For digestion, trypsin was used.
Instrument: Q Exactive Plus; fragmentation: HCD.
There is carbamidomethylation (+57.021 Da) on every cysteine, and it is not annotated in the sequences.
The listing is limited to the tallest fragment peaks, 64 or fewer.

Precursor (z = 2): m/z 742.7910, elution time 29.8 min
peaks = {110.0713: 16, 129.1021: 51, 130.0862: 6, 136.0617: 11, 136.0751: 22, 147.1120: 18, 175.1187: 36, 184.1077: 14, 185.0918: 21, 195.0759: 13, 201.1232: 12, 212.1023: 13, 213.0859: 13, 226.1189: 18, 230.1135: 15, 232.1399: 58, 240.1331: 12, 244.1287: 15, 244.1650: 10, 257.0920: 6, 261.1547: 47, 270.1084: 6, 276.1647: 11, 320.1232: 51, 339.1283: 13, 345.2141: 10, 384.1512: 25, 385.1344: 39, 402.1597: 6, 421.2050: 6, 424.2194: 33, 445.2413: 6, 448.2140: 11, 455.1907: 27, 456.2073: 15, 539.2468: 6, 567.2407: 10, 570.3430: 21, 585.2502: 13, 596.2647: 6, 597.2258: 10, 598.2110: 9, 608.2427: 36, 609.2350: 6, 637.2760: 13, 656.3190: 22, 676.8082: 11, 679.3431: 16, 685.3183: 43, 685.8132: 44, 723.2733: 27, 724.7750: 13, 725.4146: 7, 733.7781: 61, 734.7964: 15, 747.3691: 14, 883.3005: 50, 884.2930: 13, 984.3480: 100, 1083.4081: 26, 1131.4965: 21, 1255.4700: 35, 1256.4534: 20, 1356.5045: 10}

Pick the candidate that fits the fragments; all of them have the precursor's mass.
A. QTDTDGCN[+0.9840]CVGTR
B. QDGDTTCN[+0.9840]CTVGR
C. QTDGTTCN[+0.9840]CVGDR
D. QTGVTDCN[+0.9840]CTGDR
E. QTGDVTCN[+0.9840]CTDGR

Which one? E, QTGDVTCN[+0.9840]CTDGR. Tally of matched b and y ions: 5 for A, 3 for B, 6 for C, 8 for D and 12 for E.

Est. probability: 0.99
Interpreted peaks:
984.3480 y8
733.7781 prec-H2O++
232.1399 y2
883.3005 y7
385.1344 b4-NH3
175.1187 y1
608.2427 y5
1255.4700 y11
723.2733 y6
1083.4081 y9
384.1512 b4-H2O
230.1135 b2
212.1023 b2-H2O
585.2502 b6-NH3
213.0859 b2-NH3
201.1232 int(VT)
448.2140 y4
1356.5045 y12
270.1084 b3-NH3
402.1597 b4